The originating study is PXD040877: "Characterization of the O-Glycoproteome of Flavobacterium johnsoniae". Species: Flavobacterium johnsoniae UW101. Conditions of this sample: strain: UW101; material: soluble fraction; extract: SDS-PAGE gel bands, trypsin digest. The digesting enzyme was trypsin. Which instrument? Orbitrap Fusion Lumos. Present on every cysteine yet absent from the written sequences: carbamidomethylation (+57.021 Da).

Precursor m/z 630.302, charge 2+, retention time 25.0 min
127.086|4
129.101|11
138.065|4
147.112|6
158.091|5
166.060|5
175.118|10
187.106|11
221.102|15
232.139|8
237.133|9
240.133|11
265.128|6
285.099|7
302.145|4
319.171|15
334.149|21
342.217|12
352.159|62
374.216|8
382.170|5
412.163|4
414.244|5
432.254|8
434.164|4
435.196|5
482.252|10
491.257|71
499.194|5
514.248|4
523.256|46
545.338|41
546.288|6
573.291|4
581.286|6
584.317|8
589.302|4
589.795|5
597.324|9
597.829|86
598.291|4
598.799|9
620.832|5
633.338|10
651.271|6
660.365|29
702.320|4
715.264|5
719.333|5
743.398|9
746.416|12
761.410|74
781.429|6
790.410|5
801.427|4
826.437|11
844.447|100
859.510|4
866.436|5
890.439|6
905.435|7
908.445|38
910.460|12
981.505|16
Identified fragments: 175.118 (y1+), 232.139 (y2+), 319.171 (y3+), 432.254 (y4+), 545.338 (y5+), 660.365 (y6+), 761.410 (y7+), 908.445 (y8+), 523.256 (y9++), 352.159 (b3+), 499.194 (b4+), 715.264 (b6+), 158.091 (y1-NH3+), 302.145 (y3-NH3+), 414.244 (y4-H2O+), 743.398 (y7-H2O+), 844.447 (y8-CH4SO+), 890.439 (y8-H2O+), 981.505 (y9-CH4SO+), 491.257 (y9-CH4SO++), 514.248 (y9-H2O++), 334.149 (b3-H2O+), 435.196 (b4-CH4SO+), 651.271 (b6-CH4SO+), 187.106 (a2+), 237.133 (internal VH), 285.099 (internal HM(ox))
Candidate sequences: {"DVHM(ox)TDLISGR": "99%"}
Modifications: oxidation on M4 | Formula: C51H86N16O19S | Calculated monoisotopic mass: 1258.5976 Da | Share of listed intensity explained: 65% | Backbone bonds with an ion: 9 of 10 | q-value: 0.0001 | Organism: Flavobacterium johnsoniae | Neutral mass: 1258.589 Da